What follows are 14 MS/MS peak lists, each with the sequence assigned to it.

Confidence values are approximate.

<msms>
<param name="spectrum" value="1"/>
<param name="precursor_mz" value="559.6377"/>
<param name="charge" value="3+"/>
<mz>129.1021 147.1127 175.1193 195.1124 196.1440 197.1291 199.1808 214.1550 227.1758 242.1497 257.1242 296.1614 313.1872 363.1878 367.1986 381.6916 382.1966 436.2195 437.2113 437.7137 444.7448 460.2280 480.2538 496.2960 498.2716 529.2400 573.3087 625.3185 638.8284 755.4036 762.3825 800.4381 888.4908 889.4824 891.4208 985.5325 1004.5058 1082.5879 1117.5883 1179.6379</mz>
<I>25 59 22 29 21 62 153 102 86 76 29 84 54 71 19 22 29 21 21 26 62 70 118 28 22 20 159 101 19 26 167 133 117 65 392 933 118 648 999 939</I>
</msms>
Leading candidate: QLAANPPPPASHALHR
Confidence: confident
Modifications: none; Theoretical neutral mass: 1675.8907 Da; Mass error: +0.4 ppm; Matched intensity: 52%
Peak labels: [(175.1193, "y1"), (195.1124, "internal PP"), (214.1550, "a2"), (242.1497, "b2"), (257.1242, "internal AAN"), (296.1614, "b3-NH3"), (313.1872, "b3"), (367.1986, "b4-NH3"), (444.7448, "y8(2+)"), (480.2538, "b5-H2O"), (496.2960, "y4"), (498.2716, "b5"), (638.8284, "y12-NH3(2+)"), (985.5325, "y9"), (1082.5879, "y10"), (1179.6379, "y11")]

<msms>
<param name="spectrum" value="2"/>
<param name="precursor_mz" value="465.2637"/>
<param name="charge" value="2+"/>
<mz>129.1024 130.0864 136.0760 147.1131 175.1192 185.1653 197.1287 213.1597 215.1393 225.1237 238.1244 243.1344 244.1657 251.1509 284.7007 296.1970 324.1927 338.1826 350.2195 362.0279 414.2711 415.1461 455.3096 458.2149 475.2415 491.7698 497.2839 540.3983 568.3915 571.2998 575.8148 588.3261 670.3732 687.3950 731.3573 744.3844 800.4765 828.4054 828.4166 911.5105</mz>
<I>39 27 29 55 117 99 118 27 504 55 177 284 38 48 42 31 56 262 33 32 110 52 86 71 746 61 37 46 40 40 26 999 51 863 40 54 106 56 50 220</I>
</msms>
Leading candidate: ELVIHYR
Confidence: confident
Modifications: none; Theoretical neutral mass: 928.5131 Da; Mass error: -0.2 ppm; Matched intensity: 75%
Peak labels: [(136.0760, "immonium Y"), (175.1192, "y1"), (185.1653, "internal LV-CO"), (213.1597, "internal LV"), (215.1393, "a2"), (225.1237, "b2-H2O"), (243.1344, "b2"), (251.1509, "internal IH"), (324.1927, "b3-H2O"), (338.1826, "y2"), (350.2195, "internal VIH"), (458.2149, "y3-NH3"), (475.2415, "y3"), (571.2998, "y4-NH3"), (588.3261, "y4"), (670.3732, "y5-NH3"), (687.3950, "y5"), (800.4765, "y6")]

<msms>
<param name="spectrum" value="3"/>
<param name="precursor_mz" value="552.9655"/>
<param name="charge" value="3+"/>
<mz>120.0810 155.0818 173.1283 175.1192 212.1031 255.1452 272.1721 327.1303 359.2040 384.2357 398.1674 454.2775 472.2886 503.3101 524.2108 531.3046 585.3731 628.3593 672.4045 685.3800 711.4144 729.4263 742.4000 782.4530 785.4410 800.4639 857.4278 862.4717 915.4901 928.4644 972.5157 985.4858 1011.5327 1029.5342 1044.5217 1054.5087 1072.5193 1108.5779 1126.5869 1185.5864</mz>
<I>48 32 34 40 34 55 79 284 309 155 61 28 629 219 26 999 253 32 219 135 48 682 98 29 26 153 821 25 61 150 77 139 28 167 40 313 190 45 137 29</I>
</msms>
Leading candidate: RGVAFPGGDAGSILSPR
Confidence: confident
Modifications: none; Theoretical neutral mass: 1655.8744 Da; Mass error: +0.2 ppm; Matched intensity: 98%
Peak labels: [(120.0810, "immonium F"), (155.0818, "internal PG"), (175.1192, "y1"), (212.1031, "internal PGG"), (255.1452, "y2-NH3"), (272.1721, "y2"), (327.1303, "internal PGGD"), (359.2040, "y3"), (384.2357, "b4"), (398.1674, "internal PGGDA"), (454.2775, "y4-H2O"), (472.2886, "y4"), (503.3101, "a5"), (531.3046, "b5"), (585.3731, "y5"), (628.3593, "b6"), (672.4045, "y6"), (685.3800, "b7"), (711.4144, "y7-H2O"), (729.4263, "y7"), (742.4000, "b8"), (782.4530, "y8-H2O"), (800.4639, "y8"), (857.4278, "b9"), (915.4901, "y9"), (928.4644, "b10"), (972.5157, "y10"), (985.4858, "b11"), (1011.5327, "y11-H2O"), (1029.5342, "y11"), (1044.5217, "a12"), (1054.5087, "b12-H2O"), (1072.5193, "b12"), (1108.5779, "y12-H2O"), (1126.5869, "y12")]

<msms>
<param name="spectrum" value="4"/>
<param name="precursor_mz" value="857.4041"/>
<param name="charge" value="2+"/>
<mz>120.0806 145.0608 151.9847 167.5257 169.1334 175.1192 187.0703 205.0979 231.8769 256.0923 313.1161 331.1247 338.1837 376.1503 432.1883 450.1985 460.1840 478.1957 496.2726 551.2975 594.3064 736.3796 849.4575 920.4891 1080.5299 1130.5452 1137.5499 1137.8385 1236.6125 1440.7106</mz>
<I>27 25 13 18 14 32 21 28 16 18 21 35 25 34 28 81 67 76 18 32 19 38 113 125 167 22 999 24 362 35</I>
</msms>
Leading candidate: SGEGFVGC(cam)ALNANVYR
Confidence: confident
Modifications: carbamidomethylation on C8; Theoretical neutral mass: 1712.7941 Da; Mass error: -0.2 ppm; Matched intensity: 92%
Peak labels: [(120.0806, "immonium F"), (145.0608, "b2"), (175.1192, "y1"), (187.0703, "internal GE"), (205.0979, "internal GF"), (256.0923, "b3-H2O"), (313.1161, "b4-H2O"), (331.1247, "b4"), (338.1837, "y2"), (450.1985, "a5"), (460.1840, "b5-H2O"), (478.1957, "b5"), (551.2975, "y4"), (736.3796, "y6"), (849.4575, "y7"), (920.4891, "y8"), (1080.5299, "y9"), (1137.5499, "y10"), (1236.6125, "y11"), (1440.7106, "y13")]

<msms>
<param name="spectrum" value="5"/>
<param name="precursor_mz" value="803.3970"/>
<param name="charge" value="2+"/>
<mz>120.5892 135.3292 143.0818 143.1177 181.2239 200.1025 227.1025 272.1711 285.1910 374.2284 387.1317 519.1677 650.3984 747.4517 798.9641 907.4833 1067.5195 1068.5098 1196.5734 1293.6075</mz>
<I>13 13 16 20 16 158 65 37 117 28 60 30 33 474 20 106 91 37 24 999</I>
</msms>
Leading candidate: AAGLPEC(cam)C(cam)PPPALPR
Confidence: confident
Modifications: carbamidomethylation on C7 and carbamidomethylation on C8; Theoretical neutral mass: 1604.7803 Da; Mass error: -0.5 ppm; Matched intensity: 88%
Peak labels: [(143.0818, "b2"), (200.1025, "b3"), (227.1025, "internal PE"), (272.1711, "y2"), (374.2284, "y7(2+)"), (387.1317, "internal PEC(cam)"), (650.3984, "y6"), (747.4517, "y7"), (907.4833, "y8"), (1067.5195, "y9"), (1293.6075, "y11")]

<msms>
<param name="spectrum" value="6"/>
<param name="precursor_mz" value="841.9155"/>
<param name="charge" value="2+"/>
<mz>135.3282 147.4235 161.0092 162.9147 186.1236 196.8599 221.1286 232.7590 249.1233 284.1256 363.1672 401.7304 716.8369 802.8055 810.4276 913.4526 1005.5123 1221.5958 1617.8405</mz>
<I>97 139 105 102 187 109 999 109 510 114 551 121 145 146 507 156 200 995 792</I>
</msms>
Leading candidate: TFNVDTNSENSTLIK
Confidence: fairly confident
Modifications: none; Theoretical neutral mass: 1681.8159 Da; Mass error: +0.3 ppm; Matched intensity: 53%
Peak labels: [(221.1286, "a2"), (249.1233, "b2"), (363.1672, "b3"), (1005.5123, "y9"), (1221.5958, "y11")]

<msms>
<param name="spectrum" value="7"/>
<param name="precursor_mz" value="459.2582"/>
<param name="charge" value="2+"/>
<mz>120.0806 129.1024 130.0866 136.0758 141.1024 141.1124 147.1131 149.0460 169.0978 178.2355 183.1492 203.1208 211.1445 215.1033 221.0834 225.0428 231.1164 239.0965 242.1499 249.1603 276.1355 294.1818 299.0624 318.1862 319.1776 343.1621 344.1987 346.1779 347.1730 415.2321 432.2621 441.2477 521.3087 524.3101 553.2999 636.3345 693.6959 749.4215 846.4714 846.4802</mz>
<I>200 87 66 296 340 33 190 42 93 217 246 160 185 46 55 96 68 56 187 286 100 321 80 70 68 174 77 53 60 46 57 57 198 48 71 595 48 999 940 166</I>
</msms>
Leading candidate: APLDNLFK
Confidence: confident
Modifications: none; Theoretical neutral mass: 916.5018 Da; Mass error: +0.0 ppm; Matched intensity: 66%
Peak labels: [(120.0806, "immonium F"), (129.1024, "y1-H2O"), (130.0866, "y1-NH3"), (141.1024, "a2"), (147.1131, "y1"), (169.0978, "b2"), (183.1492, "internal PL-CO"), (211.1445, "internal PL"), (294.1818, "y2"), (343.1621, "internal LDN"), (521.3087, "y4"), (553.2999, "internal PLDNL"), (636.3345, "y5"), (749.4215, "y6"), (846.4714, "y7")]

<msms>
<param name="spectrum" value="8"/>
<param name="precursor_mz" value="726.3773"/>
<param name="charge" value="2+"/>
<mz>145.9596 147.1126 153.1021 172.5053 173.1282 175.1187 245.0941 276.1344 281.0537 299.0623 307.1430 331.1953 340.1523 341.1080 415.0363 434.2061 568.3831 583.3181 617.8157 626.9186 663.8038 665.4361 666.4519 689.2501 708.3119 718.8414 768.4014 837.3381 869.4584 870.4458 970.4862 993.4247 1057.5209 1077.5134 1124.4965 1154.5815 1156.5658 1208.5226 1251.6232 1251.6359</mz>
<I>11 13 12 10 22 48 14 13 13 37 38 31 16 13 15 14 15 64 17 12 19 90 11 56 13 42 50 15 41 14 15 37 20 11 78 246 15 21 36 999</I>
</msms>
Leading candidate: SLPPSTTGGAPPVDR
Confidence: confident
Modifications: none; Theoretical neutral mass: 1450.7416 Da; Mass error: -1.1 ppm; Matched intensity: 67%
Peak labels: [(173.1282, "a2"), (175.1187, "y1"), (583.3181, "b6"), (617.8157, "y13-NH3(2+)"), (768.4014, "y8"), (869.4584, "y9"), (970.4862, "y10"), (1057.5209, "y11"), (1154.5815, "y12"), (1251.6359, "y13")]

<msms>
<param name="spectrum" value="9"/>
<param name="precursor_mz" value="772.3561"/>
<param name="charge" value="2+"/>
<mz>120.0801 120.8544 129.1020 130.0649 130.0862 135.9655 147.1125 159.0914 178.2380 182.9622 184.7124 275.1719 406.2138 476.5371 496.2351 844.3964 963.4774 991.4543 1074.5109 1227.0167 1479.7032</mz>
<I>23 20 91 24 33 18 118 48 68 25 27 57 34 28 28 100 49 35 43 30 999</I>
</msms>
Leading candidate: WSALRDDFM(ox)MGAK
Confidence: fairly confident
Modifications: oxidation on M9; Theoretical neutral mass: 1542.6959 Da; Mass error: +1.1 ppm; Matched intensity: 30%
Peak labels: [(120.0801, "immonium F"), (129.1020, "y1-H2O"), (130.0862, "y1-NH3"), (147.1125, "y1"), (159.0914, "immonium W"), (275.1719, "y3"), (406.2138, "y4"), (496.2351, "b8(2+)"), (844.3964, "b7"), (991.4543, "b8")]

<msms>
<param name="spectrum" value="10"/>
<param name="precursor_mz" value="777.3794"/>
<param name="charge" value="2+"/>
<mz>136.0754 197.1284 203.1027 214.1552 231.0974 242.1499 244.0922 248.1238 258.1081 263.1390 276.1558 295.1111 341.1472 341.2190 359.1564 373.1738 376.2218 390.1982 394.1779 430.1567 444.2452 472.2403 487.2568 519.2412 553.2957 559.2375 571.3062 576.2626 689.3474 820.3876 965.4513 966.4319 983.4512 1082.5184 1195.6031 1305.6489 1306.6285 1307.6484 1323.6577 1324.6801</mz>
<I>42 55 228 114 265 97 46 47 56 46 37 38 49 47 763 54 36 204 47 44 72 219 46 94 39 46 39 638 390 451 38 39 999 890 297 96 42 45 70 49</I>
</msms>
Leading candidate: TEQIVYMIGENEK
Confidence: confident
Modifications: none; Theoretical neutral mass: 1552.7443 Da; Mass error: -0.0 ppm; Matched intensity: 96%
Peak labels: [(136.0754, "immonium Y"), (203.1027, "a2"), (214.1552, "internal QI-CO"), (231.0974, "b2"), (242.1499, "internal QI"), (244.0922, "internal EN"), (258.1081, "internal EQ"), (263.1390, "internal VY"), (276.1558, "y2"), (295.1111, "internal YM"), (341.1472, "b3-H2O"), (341.2190, "internal QIV"), (359.1564, "b3"), (373.1738, "y3-NH3"), (376.2218, "internal IVY"), (390.1982, "y3"), (394.1779, "internal VYM"), (430.1567, "internal GENE"), (444.2452, "a4"), (472.2403, "b4"), (519.2412, "y4"), (553.2957, "b5-H2O"), (559.2375, "y5-NH3"), (571.3062, "b5"), (576.2626, "y5"), (689.3474, "y6"), (820.3876, "y7"), (966.4319, "y8-NH3"), (983.4512, "y8"), (1082.5184, "y9"), (1195.6031, "y10"), (1305.6489, "y11-H2O"), (1306.6285, "y11-NH3"), (1323.6577, "y11")]

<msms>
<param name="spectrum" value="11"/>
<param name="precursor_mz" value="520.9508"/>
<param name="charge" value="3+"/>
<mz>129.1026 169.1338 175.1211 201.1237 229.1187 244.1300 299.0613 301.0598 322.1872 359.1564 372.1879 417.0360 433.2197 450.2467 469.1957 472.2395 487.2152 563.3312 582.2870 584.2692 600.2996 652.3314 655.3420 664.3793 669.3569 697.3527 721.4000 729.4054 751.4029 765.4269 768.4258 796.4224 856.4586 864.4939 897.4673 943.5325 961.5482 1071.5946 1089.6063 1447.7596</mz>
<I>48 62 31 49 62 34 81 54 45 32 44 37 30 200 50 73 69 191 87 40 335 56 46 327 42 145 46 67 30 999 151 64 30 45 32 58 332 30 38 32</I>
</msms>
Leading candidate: LDDKQPVTTIQFR
Confidence: confident
Modifications: none; Theoretical neutral mass: 1559.8308 Da; Mass error: -0.1 ppm; Matched intensity: 85%
Peak labels: [(175.1211, "y1"), (201.1237, "a2"), (229.1187, "b2"), (244.1300, "internal DK"), (322.1872, "y2"), (359.1564, "internal DDK"), (372.1879, "internal DKQ"), (433.2197, "y3-NH3"), (450.2467, "y3"), (472.2395, "b4"), (487.2152, "internal DDKQ"), (563.3312, "y4"), (582.2870, "b5-H2O"), (600.2996, "b5"), (664.3793, "y5"), (669.3569, "a6"), (697.3527, "b6"), (765.4269, "y6"), (768.4258, "a7"), (796.4224, "b7"), (864.4939, "y7"), (897.4673, "b8"), (943.5325, "y8-H2O"), (961.5482, "y8"), (1071.5946, "y9-H2O"), (1089.6063, "y9"), (1447.7596, "y12")]

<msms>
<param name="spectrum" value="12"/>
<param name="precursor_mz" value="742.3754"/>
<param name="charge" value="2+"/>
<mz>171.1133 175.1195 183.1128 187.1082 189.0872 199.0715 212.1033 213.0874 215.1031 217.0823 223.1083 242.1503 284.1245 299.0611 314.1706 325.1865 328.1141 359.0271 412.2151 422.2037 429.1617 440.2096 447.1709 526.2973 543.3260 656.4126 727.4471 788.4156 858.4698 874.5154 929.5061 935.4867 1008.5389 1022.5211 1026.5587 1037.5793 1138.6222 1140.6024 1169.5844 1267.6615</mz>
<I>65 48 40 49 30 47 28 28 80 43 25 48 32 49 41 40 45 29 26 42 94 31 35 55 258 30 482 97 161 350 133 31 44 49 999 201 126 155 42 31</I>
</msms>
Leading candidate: DTETYFPTIQLR
Confidence: confident
Modifications: none; Theoretical neutral mass: 1482.7355 Da; Mass error: +0.5 ppm; Matched intensity: 36%
Peak labels: [(175.1195, "y1"), (189.0872, "a2"), (199.0715, "b2-H2O"), (217.0823, "b2"), (328.1141, "b3-H2O"), (429.1617, "b4-H2O"), (447.1709, "b4"), (727.4471, "y6"), (874.5154, "y7"), (1037.5793, "y8"), (1138.6222, "y9"), (1267.6615, "y10")]

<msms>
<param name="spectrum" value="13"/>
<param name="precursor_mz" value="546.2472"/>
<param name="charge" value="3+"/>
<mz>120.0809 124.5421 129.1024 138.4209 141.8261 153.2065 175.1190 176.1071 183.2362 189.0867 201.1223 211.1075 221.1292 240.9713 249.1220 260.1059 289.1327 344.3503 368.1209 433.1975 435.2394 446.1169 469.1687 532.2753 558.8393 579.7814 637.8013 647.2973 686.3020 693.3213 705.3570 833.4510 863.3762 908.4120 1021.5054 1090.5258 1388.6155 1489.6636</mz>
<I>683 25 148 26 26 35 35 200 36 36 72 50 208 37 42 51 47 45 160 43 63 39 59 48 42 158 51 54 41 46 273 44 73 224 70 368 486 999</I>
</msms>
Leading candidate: FTDDHLSQEEC(cam)KK
Confidence: confident
Modifications: carbamidomethylation on C11; Theoretical neutral mass: 1635.7199 Da; Mass error: -0.1 ppm; Matched intensity: 68%
Peak labels: [(120.0809, "immonium F"), (129.1024, "y1-H2O"), (201.1223, "internal LS"), (221.1292, "a2"), (249.1220, "b2"), (289.1327, "internal C(cam)K"), (368.1209, "internal DDH"), (435.2394, "y3"), (469.1687, "internal TDDH"), (579.7814, "y9(2+)"), (686.3020, "y11-NH3(2+)"), (693.3213, "y5"), (908.4120, "y7"), (1021.5054, "y8"), (1388.6155, "y11"), (1489.6636, "y12")]

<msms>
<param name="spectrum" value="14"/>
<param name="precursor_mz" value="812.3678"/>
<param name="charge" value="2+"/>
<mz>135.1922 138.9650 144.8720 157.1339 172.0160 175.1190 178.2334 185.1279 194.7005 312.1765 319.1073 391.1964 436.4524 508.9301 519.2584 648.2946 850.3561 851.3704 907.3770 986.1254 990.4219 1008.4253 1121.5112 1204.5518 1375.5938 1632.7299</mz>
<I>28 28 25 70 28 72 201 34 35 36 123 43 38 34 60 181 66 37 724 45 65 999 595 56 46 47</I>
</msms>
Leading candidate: ALGNM(ox)LTGSDEQTDR
Confidence: fairly confident
Lower-ranked matches: AIGNM(ox)LTGSDEQTDR [doubtful]
Modifications: oxidation on M5; Theoretical neutral mass: 1622.7206 Da; Mass error: +0.3 ppm; Matched intensity: 83%
Peak labels (first sequence): [(157.1339, "a2"), (175.1190, "y1"), (185.1279, "b2"), (319.1073, "internal GNM(ox)"), (391.1964, "y3"), (519.2584, "y4"), (648.2946, "y5"), (850.3561, "y7"), (907.3770, "y8"), (990.4219, "y9-H2O"), (1008.4253, "y9"), (1121.5112, "y10"), (1204.5518, "y11-CH4SO")]

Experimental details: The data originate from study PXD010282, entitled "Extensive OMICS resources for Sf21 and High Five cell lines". The study's record names Spodoptera frugiperda and Trichoplusia ni. Digested with trypsin. Where isotope peaks gave a fragment's charge, it was converted to its singly charged m/z.